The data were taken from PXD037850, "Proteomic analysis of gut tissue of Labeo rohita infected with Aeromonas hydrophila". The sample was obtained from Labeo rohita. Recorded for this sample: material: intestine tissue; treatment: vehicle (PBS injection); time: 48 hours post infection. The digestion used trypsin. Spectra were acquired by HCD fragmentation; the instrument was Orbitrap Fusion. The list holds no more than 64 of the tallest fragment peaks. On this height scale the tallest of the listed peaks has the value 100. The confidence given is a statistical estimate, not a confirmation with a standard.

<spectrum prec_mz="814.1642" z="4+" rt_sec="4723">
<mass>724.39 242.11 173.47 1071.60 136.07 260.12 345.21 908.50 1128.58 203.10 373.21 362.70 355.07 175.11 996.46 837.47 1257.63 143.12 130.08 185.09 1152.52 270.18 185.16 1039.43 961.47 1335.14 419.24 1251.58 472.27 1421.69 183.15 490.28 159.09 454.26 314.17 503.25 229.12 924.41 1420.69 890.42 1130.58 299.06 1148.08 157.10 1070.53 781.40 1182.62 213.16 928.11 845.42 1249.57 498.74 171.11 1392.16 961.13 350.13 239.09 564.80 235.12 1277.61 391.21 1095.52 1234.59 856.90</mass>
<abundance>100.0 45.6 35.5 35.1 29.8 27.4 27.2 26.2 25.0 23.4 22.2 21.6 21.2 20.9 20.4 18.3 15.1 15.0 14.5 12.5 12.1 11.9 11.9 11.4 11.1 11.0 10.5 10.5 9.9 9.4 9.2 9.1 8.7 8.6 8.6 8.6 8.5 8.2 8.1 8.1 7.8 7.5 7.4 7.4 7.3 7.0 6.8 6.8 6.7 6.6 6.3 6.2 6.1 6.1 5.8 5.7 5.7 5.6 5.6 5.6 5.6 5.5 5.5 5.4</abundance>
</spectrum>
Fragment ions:
- 419.24: y3
- 490.28: y4
- 314.17: y5++
- 724.39: y6
- 362.70: y6++
- 837.47: y7
- 908.50: y8
- 1128.58: y10
- 564.80: y10++
- 1257.63: y11
- 1420.69: y12
- 1148.08: y20++
- 1277.61: y23++
- 1335.14: y24++
- 890.42: y24+++
- 928.11: y25+++
- 961.13: y26+++
- 203.10: b2
- 260.12: b3
- 373.21: b4
- 472.27: b5
- 185.09: b2-H2O
- 242.11: b3-H2O
- 454.26: b5-H2O
- 175.11: a2
- 345.21: a4
- 143.12: internal GI-CO
- 157.10: internal GV
- 171.11: internal GI
- 185.16: internal IV-CO
- 213.16: internal IV
- 229.12: internal LD
- 235.12: internal PH
- 270.18: internal GIV
- 350.13: internal YEG
- 503.25: internal PIYE
- 136.07: imm. Y
- 961.47: y26+++ isotope
- 1421.69: y12 isotope
First choice: TTGIVLDSGDGVTH(+57.02)NVPIYEGYALPHAIMR [tentative]
Neutral mass: 3252.628 Da